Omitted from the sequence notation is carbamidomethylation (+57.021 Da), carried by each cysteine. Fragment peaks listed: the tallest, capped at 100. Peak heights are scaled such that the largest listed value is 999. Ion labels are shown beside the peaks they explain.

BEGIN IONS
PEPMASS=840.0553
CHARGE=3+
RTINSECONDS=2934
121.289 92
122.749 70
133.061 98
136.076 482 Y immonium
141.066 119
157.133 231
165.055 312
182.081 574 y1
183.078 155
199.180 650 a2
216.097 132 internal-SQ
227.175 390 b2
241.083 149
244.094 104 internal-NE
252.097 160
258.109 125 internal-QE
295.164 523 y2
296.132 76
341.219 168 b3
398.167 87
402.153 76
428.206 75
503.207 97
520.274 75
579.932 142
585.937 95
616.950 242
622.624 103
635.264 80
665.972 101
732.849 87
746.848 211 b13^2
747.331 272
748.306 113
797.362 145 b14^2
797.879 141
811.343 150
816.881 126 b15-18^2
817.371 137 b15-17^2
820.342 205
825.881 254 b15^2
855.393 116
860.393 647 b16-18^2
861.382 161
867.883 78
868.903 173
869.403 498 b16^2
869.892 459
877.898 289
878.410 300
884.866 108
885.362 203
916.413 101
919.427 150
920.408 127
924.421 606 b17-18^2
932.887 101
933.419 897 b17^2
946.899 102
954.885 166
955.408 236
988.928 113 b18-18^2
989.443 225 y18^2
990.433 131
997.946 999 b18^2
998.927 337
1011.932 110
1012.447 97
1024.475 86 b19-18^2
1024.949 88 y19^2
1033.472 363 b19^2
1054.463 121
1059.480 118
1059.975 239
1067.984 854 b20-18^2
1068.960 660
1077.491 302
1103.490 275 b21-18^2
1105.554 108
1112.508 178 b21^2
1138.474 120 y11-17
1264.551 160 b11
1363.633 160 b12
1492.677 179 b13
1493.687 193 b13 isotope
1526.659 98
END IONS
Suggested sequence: LLNEASTTHHCVETGSQEASAIY
Confidence in the match: near certain, 99%
Precursor mass error: -0.0 ppm | Bond coverage: 15 of 22 | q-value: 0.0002 | Precursor neutral mass: 2517.144 Da

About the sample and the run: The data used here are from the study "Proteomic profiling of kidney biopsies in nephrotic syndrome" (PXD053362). This sample is of Homo sapiens origin. Sample conditions: material: laser-microdissected kidney biopsy tissue (FFPE); clinical group: idiopathic nephrotic syndrome. Protease for the digest: trypsin. Run on Orbitrap Exploris 480, fragmented with HCD.